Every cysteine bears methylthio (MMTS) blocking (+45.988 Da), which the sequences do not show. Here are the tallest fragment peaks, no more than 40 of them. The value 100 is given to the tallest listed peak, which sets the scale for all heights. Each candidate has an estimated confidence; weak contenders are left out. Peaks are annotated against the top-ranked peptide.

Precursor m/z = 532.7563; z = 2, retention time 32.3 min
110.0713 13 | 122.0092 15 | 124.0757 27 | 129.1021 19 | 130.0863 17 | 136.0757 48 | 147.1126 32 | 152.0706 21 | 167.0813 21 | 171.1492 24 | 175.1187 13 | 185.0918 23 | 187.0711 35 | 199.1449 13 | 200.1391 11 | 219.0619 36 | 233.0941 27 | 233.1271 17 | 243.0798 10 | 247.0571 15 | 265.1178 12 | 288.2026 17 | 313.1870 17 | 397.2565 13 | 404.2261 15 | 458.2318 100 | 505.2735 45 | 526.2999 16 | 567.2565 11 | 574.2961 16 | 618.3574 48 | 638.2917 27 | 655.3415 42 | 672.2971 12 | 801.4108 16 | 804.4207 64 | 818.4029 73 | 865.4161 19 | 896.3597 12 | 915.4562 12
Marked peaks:
mz,ion
175.1187,y1 +R
404.2261,y3 +QT
505.2735,y4 +T
618.3574,y5 +L
804.4207,y7 +GE
243.0798,b2-H2O
233.0941,a2
Potential peptides: {"EMGELTQTR": "almost certain"}
Mods: none; Chemical formula: C42H73N13O17S; Monoisotopic mass: 1063.4968 Da; Precursor mass error: +1.2 ppm; Share of listed intensity explained: 22%; Bonds covered: 5 of 8; Organism: Rattus norvegicus; Measured neutral mass: 1063.498 Da; Order not fixed by the main ion series: E1-M2, G3-E4, Q7-T8
Another precursor seems to contribute: CPYEEHIK/2 at m/z 532.73, with y1 147.1126, b2 247.0571, y3 397.2565, y4 526.2999, y5 655.3415, y6 818.4029, y7 915.4562

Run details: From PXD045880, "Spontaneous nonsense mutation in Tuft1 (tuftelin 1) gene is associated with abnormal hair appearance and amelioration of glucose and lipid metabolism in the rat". The sample was obtained from Rattus norvegicus. The sample: strain: BXH6 recombinant inbred; material: liver; genotype: wild type. Digestion was done with trypsin. Setup: Orbitrap Exploris 480, HCD.